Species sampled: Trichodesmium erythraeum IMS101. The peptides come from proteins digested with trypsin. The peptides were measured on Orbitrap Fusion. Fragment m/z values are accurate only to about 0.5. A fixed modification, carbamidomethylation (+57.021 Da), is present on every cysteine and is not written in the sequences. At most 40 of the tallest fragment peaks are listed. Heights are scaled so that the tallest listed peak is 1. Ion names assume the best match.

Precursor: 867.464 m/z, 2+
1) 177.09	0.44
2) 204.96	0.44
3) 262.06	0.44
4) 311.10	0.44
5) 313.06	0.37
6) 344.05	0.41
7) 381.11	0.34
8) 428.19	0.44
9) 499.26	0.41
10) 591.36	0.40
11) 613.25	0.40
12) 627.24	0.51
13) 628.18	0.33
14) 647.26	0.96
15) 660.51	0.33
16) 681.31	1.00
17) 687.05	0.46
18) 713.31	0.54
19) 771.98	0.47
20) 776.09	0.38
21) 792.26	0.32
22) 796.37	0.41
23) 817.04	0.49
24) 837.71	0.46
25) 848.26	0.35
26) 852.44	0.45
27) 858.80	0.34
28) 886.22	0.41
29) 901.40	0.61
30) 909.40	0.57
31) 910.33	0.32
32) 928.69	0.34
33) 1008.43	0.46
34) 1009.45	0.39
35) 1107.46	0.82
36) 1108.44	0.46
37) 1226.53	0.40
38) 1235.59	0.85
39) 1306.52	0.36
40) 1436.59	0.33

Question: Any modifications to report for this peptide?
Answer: No, none.

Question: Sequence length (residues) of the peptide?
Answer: Peptide length = 17 residues.

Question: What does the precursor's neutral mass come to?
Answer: 1732.913 Da [(m/z − 1.00728) × 2].

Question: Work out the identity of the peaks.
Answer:
  681.31 y6+
  796.37 y7+ +D
  909.40 y8+ +I
  1008.43 y9+ +V
  1107.46 y10+ +V
  1235.59 y12+ +GA
  1306.52 y13+ +A
  428.19 b4+
  499.26 b5+ +A
  627.24 b7+ +GA
  858.80 parent-H2O++
  910.33 y8+ iso1
  1108.44 y10+ iso1

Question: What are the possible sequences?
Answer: KAVEAGAVVIDNSSAFR (prob. 0.99)

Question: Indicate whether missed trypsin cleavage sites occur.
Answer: The count is 1, after K1.

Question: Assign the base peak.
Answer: The ion at m/z 681.31 is y6+, corresponding to the last 6 residues (NSSAFR), charge 1+.

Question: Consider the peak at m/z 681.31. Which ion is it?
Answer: It is y6+ at m/z 681.31: the last 6 residues (NSSAFR), charge 1+.

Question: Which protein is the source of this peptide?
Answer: Aspartate-semialdehyde dehydrogenase (asd, Q118P3), residues 85 to 101.